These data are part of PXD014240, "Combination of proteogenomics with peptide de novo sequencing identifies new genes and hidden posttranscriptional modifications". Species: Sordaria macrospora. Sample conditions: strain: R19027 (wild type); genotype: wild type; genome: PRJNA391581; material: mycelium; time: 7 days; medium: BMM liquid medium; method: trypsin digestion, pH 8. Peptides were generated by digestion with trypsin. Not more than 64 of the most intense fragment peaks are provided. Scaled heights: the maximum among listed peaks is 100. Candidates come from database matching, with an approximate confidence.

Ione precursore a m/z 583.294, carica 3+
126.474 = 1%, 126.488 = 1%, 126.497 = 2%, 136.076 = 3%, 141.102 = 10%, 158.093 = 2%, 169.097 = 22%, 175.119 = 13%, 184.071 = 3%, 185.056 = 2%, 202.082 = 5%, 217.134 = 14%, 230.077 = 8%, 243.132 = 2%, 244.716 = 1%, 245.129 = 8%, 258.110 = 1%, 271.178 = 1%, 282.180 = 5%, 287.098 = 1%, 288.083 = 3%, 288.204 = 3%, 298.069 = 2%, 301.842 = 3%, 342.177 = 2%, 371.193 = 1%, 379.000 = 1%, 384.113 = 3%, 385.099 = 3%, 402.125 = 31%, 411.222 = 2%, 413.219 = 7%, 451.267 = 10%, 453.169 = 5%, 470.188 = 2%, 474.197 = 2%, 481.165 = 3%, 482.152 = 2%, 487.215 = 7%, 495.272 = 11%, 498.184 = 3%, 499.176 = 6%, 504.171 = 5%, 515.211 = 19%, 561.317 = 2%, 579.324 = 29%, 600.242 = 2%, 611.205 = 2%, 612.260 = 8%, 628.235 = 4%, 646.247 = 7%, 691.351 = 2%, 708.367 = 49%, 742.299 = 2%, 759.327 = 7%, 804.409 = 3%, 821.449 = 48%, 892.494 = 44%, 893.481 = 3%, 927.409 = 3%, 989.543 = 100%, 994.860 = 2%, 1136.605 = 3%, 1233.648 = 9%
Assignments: 136.076 (imm. Y); 141.102 (int. PA-CO); 158.093 (y1-NH3); 169.097 (int. PA); 175.119 (y1); 202.082 (a2); 217.134 (int. PF-CO); 230.077 (b2); 243.132 (int. IE); 245.129 (int. PF); 258.110 (int. EQ); 271.178 (y2-NH3); 282.180 (int. PAI); 287.098 (b3); 288.083 (int. DGD); 288.204 (y2); 371.193 (int. IEQ); 384.113 (b4-H2O); 385.099 (b4-NH3); 402.125 (b4); 411.222 (y6(2+)); 413.219 (int. PFPA); 451.267 (y3); 487.215 (a5); 495.272 (y8(2+)); 498.184 (b5-NH3); 515.211 (b5); 561.317 (y4-H2O); 579.324 (y4); 612.260 (b6); 691.351 (y5-NH3); 708.367 (y5); 742.299 (b7-NH3); 759.327 (b7); 804.409 (y6-NH3); 821.449 (y6); 892.494 (y7); 927.409 (b9); 989.543 (y8); 1136.605 (y9); 1233.648 (y10)
Likeliest peptide: NDGDIPFPAIEQYLR, near certain
Mods: none | Theoretical neutral mass: 1746.8577 Da | Matched intensity: 89% | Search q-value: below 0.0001 | Organism: Sordaria macrospora | Neutral mass: 1746.860 Da | Order not shown by the fragments: N1-D2